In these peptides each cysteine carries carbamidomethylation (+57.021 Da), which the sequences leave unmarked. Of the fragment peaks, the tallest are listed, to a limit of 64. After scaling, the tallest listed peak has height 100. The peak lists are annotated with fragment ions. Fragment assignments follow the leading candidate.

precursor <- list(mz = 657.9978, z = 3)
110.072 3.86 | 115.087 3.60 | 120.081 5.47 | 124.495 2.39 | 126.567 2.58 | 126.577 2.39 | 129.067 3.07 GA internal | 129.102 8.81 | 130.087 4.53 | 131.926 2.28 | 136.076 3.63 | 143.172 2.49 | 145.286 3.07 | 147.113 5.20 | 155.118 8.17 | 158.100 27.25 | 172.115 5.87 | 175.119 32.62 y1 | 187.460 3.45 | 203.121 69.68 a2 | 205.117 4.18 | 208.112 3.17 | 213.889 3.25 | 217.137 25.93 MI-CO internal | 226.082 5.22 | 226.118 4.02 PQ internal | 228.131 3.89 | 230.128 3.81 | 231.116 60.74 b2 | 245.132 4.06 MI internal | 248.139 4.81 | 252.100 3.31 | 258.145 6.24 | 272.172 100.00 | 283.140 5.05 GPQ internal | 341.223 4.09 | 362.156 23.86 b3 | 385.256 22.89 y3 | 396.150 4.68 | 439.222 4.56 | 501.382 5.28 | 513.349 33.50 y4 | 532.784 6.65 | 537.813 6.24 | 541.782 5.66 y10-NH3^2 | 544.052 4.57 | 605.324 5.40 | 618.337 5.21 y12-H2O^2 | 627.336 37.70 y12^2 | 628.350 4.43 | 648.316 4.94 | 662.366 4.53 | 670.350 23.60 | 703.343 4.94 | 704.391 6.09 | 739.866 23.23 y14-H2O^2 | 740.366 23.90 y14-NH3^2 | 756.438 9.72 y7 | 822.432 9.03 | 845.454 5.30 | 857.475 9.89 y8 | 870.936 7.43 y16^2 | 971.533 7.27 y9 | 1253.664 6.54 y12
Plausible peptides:
1. MVMIQDGPQNTGADKPLR picked at isotope +1 - 90%
Molecular formula: C82H139N25O27S2
Explained intensity: 56%
Bonds covered: 9 of 17
Species: Homo sapiens
Precursor neutral mass: 1970.972 Da (M+1 peak)

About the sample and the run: Material from Homo sapiens was analysed. The digestion used trypsin. Fragment ions were generated by HCD.